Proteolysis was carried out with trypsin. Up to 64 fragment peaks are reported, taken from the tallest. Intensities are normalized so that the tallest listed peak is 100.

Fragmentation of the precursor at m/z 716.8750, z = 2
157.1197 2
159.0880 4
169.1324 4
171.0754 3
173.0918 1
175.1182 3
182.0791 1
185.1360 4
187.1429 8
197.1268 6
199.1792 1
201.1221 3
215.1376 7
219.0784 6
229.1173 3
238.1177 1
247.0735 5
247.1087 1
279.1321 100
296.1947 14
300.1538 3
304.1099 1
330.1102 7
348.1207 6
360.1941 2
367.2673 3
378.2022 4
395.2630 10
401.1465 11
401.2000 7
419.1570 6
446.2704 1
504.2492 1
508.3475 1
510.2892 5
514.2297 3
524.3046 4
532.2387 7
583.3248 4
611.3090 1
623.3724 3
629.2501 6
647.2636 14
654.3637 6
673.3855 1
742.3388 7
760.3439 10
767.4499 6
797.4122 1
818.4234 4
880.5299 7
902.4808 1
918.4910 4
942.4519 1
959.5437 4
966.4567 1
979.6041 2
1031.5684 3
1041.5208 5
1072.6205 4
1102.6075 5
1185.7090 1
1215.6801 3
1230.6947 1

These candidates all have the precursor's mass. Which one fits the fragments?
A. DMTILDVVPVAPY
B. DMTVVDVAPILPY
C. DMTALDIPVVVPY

Answer: C
Matched b and y ions per candidate: 4 for A, 7 for B and 10 for C.

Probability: 99%
Peak labels: 169.1324 PV-CO internal; 173.0918 TA internal; 182.0791 y_1; 197.1268 PV internal; 201.1221 LD-CO internal; 219.0784 a_2; 229.1173 LD internal; 247.0735 b_2; 279.1321 y_2; 296.1947 PVV internal; 300.1538 ALD internal; 330.1102 b_3-H2O; 348.1207 b_3; 378.2022 y_3; 395.2630 PVVV internal; 401.1465 b_4-H2O; 401.2000 TALD internal; 419.1570 b_4; 514.2297 b_5-H2O; 532.2387 b_5; 629.2501 b_6-H2O; 647.2636 b_6; 673.3855 y_6; 742.3388 b_7-H2O; 760.3439 b_7